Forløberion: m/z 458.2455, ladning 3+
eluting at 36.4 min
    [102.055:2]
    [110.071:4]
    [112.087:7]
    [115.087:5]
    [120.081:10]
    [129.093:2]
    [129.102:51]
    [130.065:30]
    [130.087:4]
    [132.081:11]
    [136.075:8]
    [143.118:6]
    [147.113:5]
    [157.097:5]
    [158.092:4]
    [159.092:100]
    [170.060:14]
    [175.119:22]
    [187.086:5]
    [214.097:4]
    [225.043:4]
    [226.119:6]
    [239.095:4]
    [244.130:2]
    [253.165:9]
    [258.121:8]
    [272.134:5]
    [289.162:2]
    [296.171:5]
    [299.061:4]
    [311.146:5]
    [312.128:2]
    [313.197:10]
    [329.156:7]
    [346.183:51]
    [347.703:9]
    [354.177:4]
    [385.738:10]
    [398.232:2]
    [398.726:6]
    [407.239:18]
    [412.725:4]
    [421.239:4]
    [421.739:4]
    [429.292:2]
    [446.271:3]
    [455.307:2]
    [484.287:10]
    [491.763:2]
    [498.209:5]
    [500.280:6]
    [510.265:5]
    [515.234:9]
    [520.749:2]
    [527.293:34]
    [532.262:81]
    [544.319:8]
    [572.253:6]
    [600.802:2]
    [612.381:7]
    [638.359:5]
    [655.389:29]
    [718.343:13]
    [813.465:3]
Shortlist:
1) (carb)-LRVDKWWGNR (0.99)
Molecular formula: C62H93N21O15; Error: -1.0 ppm; Intensity explained: 65%; From protein: Large ribosomal subunit protein uL6 (RPL9, P32969); Position in protein: 55-64; Protein's organism: Homo sapiens; Measured neutral mass: 1371.715 Da; Residues the ladder does not order: V3-D4
Peak identities:
    [102.055:2] = none
    [110.071:4] = none
    [112.087:7] = immonium R-NH3
    [115.087:5] = none
    [120.081:10] = none
    [129.093:2] = none
    [129.102:51] = a1
    [130.065:30] = none
    [130.087:4] = none
    [132.081:11] = none
    [136.075:8] = none
    [143.118:6] = none
    [147.113:5] = none
    [157.097:5] = b1
    [158.092:4] = y1-NH3
    [159.092:100] = immonium W
    [170.060:14] = none
    [175.119:22] = y1
    [187.086:5] = none
    [214.097:4] = none
    [225.043:4] = none
    [226.119:6] = none
    [239.095:4] = none
    [244.130:2] = int. DK
    [253.165:9] = none
    [258.121:8] = y4-NH3++
    [272.134:5] = y2-NH3
    [289.162:2] = y2
    [296.171:5] = b2-NH3
    [299.061:4] = none
    [311.146:5] = none
    [312.128:2] = none
    [313.197:10] = b2
    [329.156:7] = y3-NH3
    [346.183:51] = y3
    [347.703:9] = none
    [354.177:4] = none
    [385.738:10] = none
    [398.232:2] = none
    [398.726:6] = none
    [407.239:18] = none
    [412.725:4] = b6-NH3++
    [421.239:4] = b6++
    [421.739:4] = b6++ isotope
    [429.292:2] = none
    [446.271:3] = none
    [455.307:2] = none
    [484.287:10] = none
    [491.763:2] = none
    [498.209:5] = none
    [500.280:6] = none
    [510.265:5] = b4-NH3
    [515.234:9] = y4-NH3
    [520.749:2] = none
    [527.293:34] = b4
    [532.262:81] = y4
    [544.319:8] = none
    [572.253:6] = none
    [600.802:2] = none
    [612.381:7] = none
    [638.359:5] = b5-NH3
    [655.389:29] = b5
    [718.343:13] = y5
    [813.465:3] = none

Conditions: The sample was sourced from Homo sapiens. Conditions of this sample: material: lung tissue; clinical group: lung squamous cell carcinoma tumor; method: label-free LC-MS/MS, Q Exactive, basic reversed-phase fractionation; fraction: bRPLC fraction 03. enzyme=trypsin. Which fragmentation method? HCD.